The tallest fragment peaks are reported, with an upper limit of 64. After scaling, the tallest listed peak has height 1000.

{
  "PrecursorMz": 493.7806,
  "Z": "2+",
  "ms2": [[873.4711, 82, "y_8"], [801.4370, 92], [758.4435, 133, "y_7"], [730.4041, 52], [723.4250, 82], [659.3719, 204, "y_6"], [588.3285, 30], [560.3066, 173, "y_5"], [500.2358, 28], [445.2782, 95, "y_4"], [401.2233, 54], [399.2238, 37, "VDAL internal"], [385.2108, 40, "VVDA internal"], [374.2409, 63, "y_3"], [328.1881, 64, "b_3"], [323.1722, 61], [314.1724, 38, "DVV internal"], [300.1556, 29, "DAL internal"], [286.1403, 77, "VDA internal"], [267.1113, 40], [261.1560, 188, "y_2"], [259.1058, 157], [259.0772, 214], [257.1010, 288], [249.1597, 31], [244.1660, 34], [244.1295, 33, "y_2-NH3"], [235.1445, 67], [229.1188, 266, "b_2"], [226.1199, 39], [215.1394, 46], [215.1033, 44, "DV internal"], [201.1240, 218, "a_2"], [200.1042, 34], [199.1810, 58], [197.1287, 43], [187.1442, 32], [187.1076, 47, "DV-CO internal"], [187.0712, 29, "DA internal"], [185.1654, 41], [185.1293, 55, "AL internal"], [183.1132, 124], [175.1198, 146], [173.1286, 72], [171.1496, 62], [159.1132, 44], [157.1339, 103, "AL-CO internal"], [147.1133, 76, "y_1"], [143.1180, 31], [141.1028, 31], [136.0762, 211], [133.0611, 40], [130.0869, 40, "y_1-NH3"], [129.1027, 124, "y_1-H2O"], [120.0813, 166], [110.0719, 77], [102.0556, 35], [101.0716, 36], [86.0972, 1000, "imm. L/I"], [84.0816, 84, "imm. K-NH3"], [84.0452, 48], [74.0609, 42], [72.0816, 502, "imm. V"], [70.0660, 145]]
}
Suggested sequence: LDVVDALNK
Confidence: firm
Modified residues: none | Explained intensity: 58% | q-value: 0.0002 | Protein: Nudix hydrolase domain-containing protein (SMACR_03804, A0A8S9A3X7) | Species: Sordaria macrospora | Residues whose order the peaks leave open: none

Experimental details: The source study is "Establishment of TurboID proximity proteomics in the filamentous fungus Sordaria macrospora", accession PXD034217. The biological material was derived from Sordaria macrospora. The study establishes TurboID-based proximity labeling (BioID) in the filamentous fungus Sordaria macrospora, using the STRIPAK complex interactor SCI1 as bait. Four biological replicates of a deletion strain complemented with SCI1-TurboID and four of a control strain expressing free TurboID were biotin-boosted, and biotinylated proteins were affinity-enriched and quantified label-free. Mycelium ground in liquid nitrogen, lysed, SDS-denatured; biotinylated proteins enriched on Strep-Tactin Sepharose, short SDS-PAGE, in-gel trypsin digest, C18 StageTips; nanoLC C18 50 cm, Q Exactive HF, HCD, label-free quantification (MaxQuant). Proteins were proteolysed with trypsin. Data were collected on Q Exactive HF. These are deconvoluted peaks, so an ion of higher charge, the precursor included, can appear at its 1+ m/z.